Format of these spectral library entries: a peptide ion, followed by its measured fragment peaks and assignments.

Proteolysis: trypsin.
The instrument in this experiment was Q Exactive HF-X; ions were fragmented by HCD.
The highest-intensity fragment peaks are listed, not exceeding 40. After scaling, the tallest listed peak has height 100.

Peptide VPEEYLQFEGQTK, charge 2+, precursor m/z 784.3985
120.083 8 immonium F
129.104 18 y1-H2O
130.088 9 y1-NH3
136.077 13 immonium Y
147.115 19 y1
159.094 15
169.136 35 a2
197.131 37 b2
199.110 34 int(PE-CO)
227.106 69 int(PE)
242.153 10 int(LQ)
248.164 29 y2
326.176 19 b3
356.150 69 int(PEE)
433.247 45 y4
455.220 26 b4
491.218 11
519.215 35 int(PEEY)
562.291 29 y5
590.289 14 a5
604.307 13
618.285 12 b5
632.301 18 int(PEEYL)
671.404 10
709.362 55 y6
725.857 16 y12-H2O++
726.353 17 y12-NH3++
731.371 8 b6
734.862 100 y12++
760.363 14 int(PEEYLQ)
819.403 13
820.395 27 y7-NH3
837.422 51 y7
864.458 15
950.511 52 y8
1001.522 10
1113.574 44 y9
1242.619 39 y10
1371.662 34 y11
1468.717 9 y12
Confidence: near certain

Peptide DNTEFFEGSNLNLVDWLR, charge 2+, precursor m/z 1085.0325
120.083 31 immonium F
175.122 42 y1
213.092 15 int(TE-H2O)
230.082 35 b2
231.101 10 int(TE)
288.208 24 y2
300.940 90
313.117 35 b3-H2O
331.129 23 b3
378.172 10 int(TEF)
419.534 16
425.137 15
442.163 55 b4-H2O
443.155 17 b4-NH3
460.176 43 b4
474.289 58 y3
572.209 12
589.230 20 b5-H2O
589.318 81 y4
590.218 16 b5-NH3
607.246 21 b5
685.936 9
688.388 43 y5
737.290 20 b6-NH3
754.312 11 b6
801.473 32 y6
866.340 14 b7-NH3
915.512 37 y7
1028.611 14 y8
1029.589 12
1142.647 20 y9
1229.672 22 y10
1269.678 14 y11-NH3
1286.700 100 y11
1415.748 60 y12
1562.807 41 y13
1563.819 52 y13 isotope
1709.869 29 y14
1710.896 26
1937.301 9
Confidence: near certain

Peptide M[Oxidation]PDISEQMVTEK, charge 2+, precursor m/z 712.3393
129.105 13 y1-H2O
136.078 11
147.115 17 y1
175.122 19
181.099 12 b2-CH4SO
217.085 15
245.101 13 b2
274.107 43
341.187 9
355.165 12
359.198 18 y3-H2O
369.183 9
377.209 22 y3
387.192 13
401.072 18
438.206 16
456.215 30
466.201 18
473.212 12 b4
476.283 11 y4
484.212 100
519.228 10
585.261 14
595.246 14
604.286 17
613.258 46
631.306 16
648.343 17
680.339 31 precursor-CH4SO++
684.324 12
694.322 23
703.328 24 precursor-H2O++
759.366 16
864.426 9 y7
874.395 30
951.456 35 y8
1037.461 38
1064.544 10 y9
1179.583 10 y10
1276.618 9 y11
Confidence: near certain